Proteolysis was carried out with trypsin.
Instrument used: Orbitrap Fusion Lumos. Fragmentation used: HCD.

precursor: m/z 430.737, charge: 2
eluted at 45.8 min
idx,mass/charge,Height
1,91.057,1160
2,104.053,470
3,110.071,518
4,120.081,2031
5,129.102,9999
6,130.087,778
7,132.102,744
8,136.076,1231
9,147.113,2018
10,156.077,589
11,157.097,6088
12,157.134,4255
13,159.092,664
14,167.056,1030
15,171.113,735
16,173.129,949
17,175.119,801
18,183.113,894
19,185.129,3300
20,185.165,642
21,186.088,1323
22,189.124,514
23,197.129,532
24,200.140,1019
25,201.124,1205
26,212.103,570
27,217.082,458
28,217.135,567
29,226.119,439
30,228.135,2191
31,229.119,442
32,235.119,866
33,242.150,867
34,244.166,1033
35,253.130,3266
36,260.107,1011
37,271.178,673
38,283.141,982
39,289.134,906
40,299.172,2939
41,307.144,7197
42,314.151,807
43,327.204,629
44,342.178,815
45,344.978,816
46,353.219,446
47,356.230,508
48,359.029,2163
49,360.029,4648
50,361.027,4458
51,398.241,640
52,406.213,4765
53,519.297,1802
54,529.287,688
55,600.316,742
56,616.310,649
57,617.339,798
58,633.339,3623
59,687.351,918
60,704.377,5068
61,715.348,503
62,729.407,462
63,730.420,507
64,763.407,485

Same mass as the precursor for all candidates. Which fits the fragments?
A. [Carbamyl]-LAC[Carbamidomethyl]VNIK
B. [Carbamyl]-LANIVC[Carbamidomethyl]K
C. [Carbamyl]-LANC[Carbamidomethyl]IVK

Option B, [Carbamyl]-LANIVC[Carbamidomethyl]K.

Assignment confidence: 0.85
Explained peaks: 129.102 (a1), 307.144 (y2), 157.097 (b1), 704.377 (y6), 406.213 (y3), 633.339 (y5), 299.172 (internal ANI), 228.135 (b2), 147.113 (y1), 519.297 (y4), 186.088 (internal AN), 200.140 (a2), 260.107 (internal VC[Carbamidomethyl]), 687.351 (y6-NH3), 289.134 (y2-H2O), 342.178 (b3), 130.087 (y1-NH3), 616.310 (y5-NH3), 398.241 (internal ANIV), 327.204 (internal NIV)